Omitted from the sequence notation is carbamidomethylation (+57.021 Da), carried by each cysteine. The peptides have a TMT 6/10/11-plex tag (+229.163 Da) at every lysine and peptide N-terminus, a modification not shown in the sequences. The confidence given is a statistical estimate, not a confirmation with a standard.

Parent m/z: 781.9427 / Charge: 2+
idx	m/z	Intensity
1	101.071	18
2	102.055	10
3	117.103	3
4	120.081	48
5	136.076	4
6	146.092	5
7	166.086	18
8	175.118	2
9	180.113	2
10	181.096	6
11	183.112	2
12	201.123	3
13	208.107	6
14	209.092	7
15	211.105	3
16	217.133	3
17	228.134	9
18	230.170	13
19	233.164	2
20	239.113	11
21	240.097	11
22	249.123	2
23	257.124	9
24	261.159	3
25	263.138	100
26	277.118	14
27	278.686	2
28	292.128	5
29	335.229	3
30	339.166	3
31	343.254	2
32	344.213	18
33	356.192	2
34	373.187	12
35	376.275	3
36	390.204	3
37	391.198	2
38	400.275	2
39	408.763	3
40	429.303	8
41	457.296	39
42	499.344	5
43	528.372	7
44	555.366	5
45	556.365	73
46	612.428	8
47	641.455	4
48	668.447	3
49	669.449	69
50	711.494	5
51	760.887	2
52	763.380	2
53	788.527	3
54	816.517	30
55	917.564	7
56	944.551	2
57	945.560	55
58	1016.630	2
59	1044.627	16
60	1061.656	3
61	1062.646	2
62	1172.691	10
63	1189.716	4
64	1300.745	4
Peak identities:
166.086: y1 +F
263.138: y2 +P
391.198: y3 +Q
344.213: b1 +N
457.296: b2 +L
556.365: b3 +V
669.449: b4 +I
816.517: b5 +F
945.560: b6 +E
1044.627: b7 +V
1172.691: b8 +Q
1300.745: b9 +Q
373.187: y3-H2O
429.303: a2
528.372: a3
641.455: a4
788.527: a5
917.564: a6
1016.630: a7
228.134: int(VQ)
233.164: int(IF-CO)
249.123: int(FE-CO)
257.124: int(QQ)
261.159: int(IF)
277.118: int(FE)
356.192: int(VQQ)
390.204: int(IFE)
101.071: Q immonium
102.055: E immonium
120.081: F immonium
230.170: intact tag
Hits:
#1 NLVIFEVQQPF 99%
PTMs: only the fixed ones; Calculated mass: 1561.8707 Da; Precursor mass error: +0.1 ppm; Intensity explained: 82%; Source protein: Serpin family G member 1 (SERPING1, A0A8P0NZC4); Location: 595-605; Taxon: Canis lupus; Peptide ends: one end was not made by the enzyme

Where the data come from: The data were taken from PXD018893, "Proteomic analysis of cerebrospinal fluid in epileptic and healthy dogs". The sample analysed here came from Canis lupus familiaris. The enzyme used for digestion was trypsin. The data come from Q Exactive Plus.